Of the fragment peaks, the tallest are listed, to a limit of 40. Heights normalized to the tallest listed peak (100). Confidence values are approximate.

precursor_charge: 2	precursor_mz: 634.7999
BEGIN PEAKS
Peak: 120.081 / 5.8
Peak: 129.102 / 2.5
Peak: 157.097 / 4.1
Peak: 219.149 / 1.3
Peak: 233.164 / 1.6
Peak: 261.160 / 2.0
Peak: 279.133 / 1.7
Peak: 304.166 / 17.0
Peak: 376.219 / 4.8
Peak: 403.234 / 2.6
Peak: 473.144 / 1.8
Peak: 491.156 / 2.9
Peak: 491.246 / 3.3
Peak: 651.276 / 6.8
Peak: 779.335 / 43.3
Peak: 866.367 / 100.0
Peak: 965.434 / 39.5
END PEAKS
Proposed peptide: (carb)-LFVSGAC(cam)DASAK
Confidence: favoured, 80%
Assigned peaks: Imm-F 120.08; a1 129.10; b1 157.10; b2 304.17; y4 376.22; b3 403.23; y5 491.25; y6 651.28; y8 779.34; y9 866.37; y10 965.43

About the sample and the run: Sample origin: Homo sapiens. The sample: clinical group: ovarian cancer metastasis; extract: ECM enrichment, urea solubilization, trypsin digest. Proteins were subjected to digestion with trypsin. The spectra were recorded on Q Exactive.